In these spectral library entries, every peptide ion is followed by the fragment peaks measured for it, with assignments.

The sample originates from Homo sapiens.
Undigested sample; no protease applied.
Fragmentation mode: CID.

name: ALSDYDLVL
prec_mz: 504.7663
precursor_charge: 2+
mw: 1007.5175
mz_values: [151.132, 177.112, 221.138, 222.097, 231.170, 266.123, 299.061, 301.058, 309.190, 310.194, 344.254, 354.220, 386.169, 398.245, 415.036, 416.037, 416.256, 417.035, 439.218, 444.310, 446.714, 452.208, 454.224, 459.281, 460.282, 476.237, 478.264, 486.301, 486.777, 487.270, 489.055, 550.251, 665.278, 778.361, 805.389, 806.394, 824.405, 859.420, 876.429, 877.430]
intensity_values: [3, 4, 3, 5, 6, 2, 16, 7, 2, 3, 5, 3, 2, 2, 2, 6, 5, 4, 19, 2, 3, 2, 3, 8, 9, 3, 5, 2, 3, 32, 4, 11, 9, 20, 2, 3, 3, 9, 4, 100]
label: [null, null, null, null, "y2", null, null, null, null, null, "y3", null, null, null, null, null, null, null, null, null, null, null, null, "y4", null, null, null, null, null, null, null, "b5", "b6", "b7", null, "y7-H2O", "y7", "b8-H2O", null, "b8"]
Posterior probability: 0.99

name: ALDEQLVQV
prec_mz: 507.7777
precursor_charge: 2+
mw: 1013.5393
mz_values: [166.086, 178.245, 183.113, 228.134, 229.118, 246.145, 279.171, 345.213, 385.208, 429.198, 442.273, 442.716, 444.311, 449.238, 458.298, 462.321, 479.247, 484.758, 489.247, 489.369, 490.221, 490.267, 498.770, 499.271, 557.257, 586.357, 620.996, 644.287, 670.341, 670.818, 677.832, 678.853, 751.400, 752.385, 756.423, 769.410, 783.508, 840.408, 880.449, 897.469]
intensity_values: [3, 3, 5, 29, 15, 36, 3, 27, 12, 8, 3, 5, 9, 20, 28, 14, 6, 5, 3, 71, 7, 8, 3, 3, 32, 7, 3, 4, 43, 8, 4, 4, 4, 6, 3, 100, 3, 8, 3, 53]
label: [null, null, null, "y2-H2O", "y2-NH3", "y2", null, "y3", null, "b4", null, null, null, null, "y4", null, null, null, null, null, null, null, "precursor-H2O^2+", "precursor-H2O^2+ isotope", "b5", "y5", null, null, "b6", null, null, null, "b7-H2O", "b7-NH3", null, "b7", null, null, "b8-NH3", "b8"]
Posterior probability: 0.99

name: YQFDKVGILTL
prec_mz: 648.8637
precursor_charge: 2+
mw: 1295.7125
mz_values: [178.245, 215.138, 233.149, 292.129, 346.233, 391.283, 408.291, 409.293, 439.198, 445.312, 481.333, 526.333, 527.345, 558.345, 563.251, 574.311, 576.355, 577.351, 583.315, 594.364, 612.376, 615.406, 630.390, 630.627, 630.800, 631.269, 631.354, 631.472, 680.289, 682.319, 707.742, 781.389, 858.531, 918.473, 951.494, 987.584, 1002.458, 1005.598, 1064.580, 1131.495]
intensity_values: [24, 6, 14, 28, 12, 6, 5, 6, 7, 5, 12, 7, 58, 19, 6, 12, 26, 8, 31, 33, 75, 7, 76, 7, 11, 10, 100, 6, 7, 9, 5, 11, 15, 7, 68, 9, 8, 80, 34, 18]
label: [null, "y2-H2O", "y2", "b2", "y3", null, null, null, "b3", null, null, null, null, null, null, "b10-H2O^2+", null, null, "b10^2+", null, null, "y6", null, null, null, null, null, null, null, "b5", null, "b6", "y8", null, "b8", "y9-H2O", null, "y9", "b9", null]
Posterior probability: 0.99

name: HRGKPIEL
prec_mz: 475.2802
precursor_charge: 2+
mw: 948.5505
mz_values: [151.130, 178.246, 183.149, 197.128, 211.144, 243.134, 277.140, 294.167, 331.216, 340.187, 344.188, 345.214, 386.732, 392.217, 393.191, 395.738, 400.730, 409.735, 412.191, 417.260, 418.740, 421.197, 428.240, 430.202, 440.179, 443.277, 443.727, 444.251, 452.279, 456.716, 457.276, 457.764, 479.284, 492.258, 590.315, 608.327, 656.397, 661.427, 689.421, 712.362]
intensity_values: [4, 6, 9, 7, 5, 27, 5, 13, 7, 9, 5, 27, 25, 4, 4, 10, 22, 100, 5, 5, 41, 10, 8, 8, 4, 4, 4, 3, 8, 6, 4, 17, 11, 5, 5, 5, 6, 5, 33, 3]
label: [null, null, "internal PI-CO", null, "internal PI", "y2-H2O", "b2-NH3", "b2", null, "internal PIE", null, "b6^2+", null, null, null, null, "b7-H2O^2+", "b7^2+", null, null, null, null, null, null, null, null, null, null, null, null, null, null, "b4", null, null, null, "y6", "a6", "b6", null]
Posterior probability: 0.95

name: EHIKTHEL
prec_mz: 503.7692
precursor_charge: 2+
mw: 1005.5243
mz_values: [151.134, 178.242, 197.129, 221.084, 221.103, 239.095, 239.114, 243.134, 249.098, 267.109, 281.051, 282.051, 299.061, 334.188, 341.017, 359.028, 362.182, 364.696, 368.156, 380.192, 398.202, 415.037, 415.219, 420.211, 429.217, 438.222, 439.248, 447.228, 471.775, 472.263, 481.240, 485.759, 591.326, 609.335, 627.346, 710.375, 722.418, 728.384, 740.431, 746.393]
intensity_values: [7, 4, 5, 9, 8, 5, 5, 17, 45, 9, 73, 15, 100, 4, 7, 10, 31, 6, 4, 11, 7, 39, 4, 6, 66, 53, 11, 11, 3, 4, 3, 42, 4, 14, 37, 4, 3, 22, 31, 5]
label: [null, null, null, null, null, null, "a2", "y2-H2O", "b2-H2O", "b2", null, null, null, null, null, null, "b3-H2O", "b6-H2O^2+", "internal THE", "b3", "y3", null, null, null, "b7-H2O^2+", "b7^2+", "y7^2+", null, null, null, "y4-H2O", null, "b5-H2O", "b5", "y5", null, "y6-H2O", "b6-H2O", "y6", "b6"]
Posterior probability: 0.99